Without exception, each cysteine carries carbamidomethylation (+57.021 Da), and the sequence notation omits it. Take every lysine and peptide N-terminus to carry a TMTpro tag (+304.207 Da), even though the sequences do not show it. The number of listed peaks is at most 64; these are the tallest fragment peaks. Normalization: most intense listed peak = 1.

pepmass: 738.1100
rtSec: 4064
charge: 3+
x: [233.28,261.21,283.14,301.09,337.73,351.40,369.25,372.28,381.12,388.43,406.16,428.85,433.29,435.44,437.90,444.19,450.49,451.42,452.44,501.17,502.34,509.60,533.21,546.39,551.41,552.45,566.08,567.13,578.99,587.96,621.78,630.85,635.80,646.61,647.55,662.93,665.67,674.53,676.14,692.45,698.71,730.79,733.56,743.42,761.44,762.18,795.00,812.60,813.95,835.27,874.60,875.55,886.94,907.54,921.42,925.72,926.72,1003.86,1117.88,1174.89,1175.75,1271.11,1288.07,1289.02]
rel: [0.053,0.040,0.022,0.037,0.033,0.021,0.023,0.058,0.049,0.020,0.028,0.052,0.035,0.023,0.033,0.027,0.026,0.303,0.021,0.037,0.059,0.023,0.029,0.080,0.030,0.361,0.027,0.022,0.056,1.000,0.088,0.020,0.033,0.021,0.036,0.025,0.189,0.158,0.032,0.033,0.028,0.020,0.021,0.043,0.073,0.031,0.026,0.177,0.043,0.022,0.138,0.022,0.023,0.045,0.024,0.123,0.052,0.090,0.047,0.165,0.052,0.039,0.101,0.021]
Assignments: b1 = 433.29, y1 = 451.42, y1 isotope = 452.44, b2 = 546.39, y2 = 552.45, b8++ = 587.96, a3 = 646.61, y3-H2O = 647.55, y3 = 665.67, b3 = 674.53, y4 = 812.60, b5 = 874.60, b5 isotope = 875.55, y5 = 925.72, y5 isotope = 926.72, b6 = 1003.86, b7 = 1117.88, b8 = 1174.89, b8 isotope = 1175.75, b9 = 1288.07, b9 isotope = 1289.02
First choice: QIQSLENGILFLTK, probability 99%
PTMs: only the fixed ones
Monoisotopic mass: 2211.3124 Da
Precursor mass error: -1.9 ppm
Bond coverage: 12 of 13
Protein match: PAN2-PAN3 deadenylation complex catalytic subunit Pan2 (Pan2, Q8BGF7)
Protein positions: 121-134
Taxon: Mus musculus

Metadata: Sample origin: Mus musculus. Cryopulverized cerebellum lysed by sonication, DTT/CAA, SP3 cleanup and on-bead Trypsin/LysC digestion; TMTpro labeling and high pH reverse phase fractionation; EASY-nLC 1200, 50 cm EASY-Spray column, Orbitrap Eclipse with MS2, SPS-MS3 or RTS-MS3 acquisition. Conditions of this sample: material: cerebellum; tmt mix: wild type and Fmr1 knockout. Digestion protease: trypsin. Setup: Orbitrap Eclipse, HCD. The fragment scans are low resolution (about ±0.5 m/z).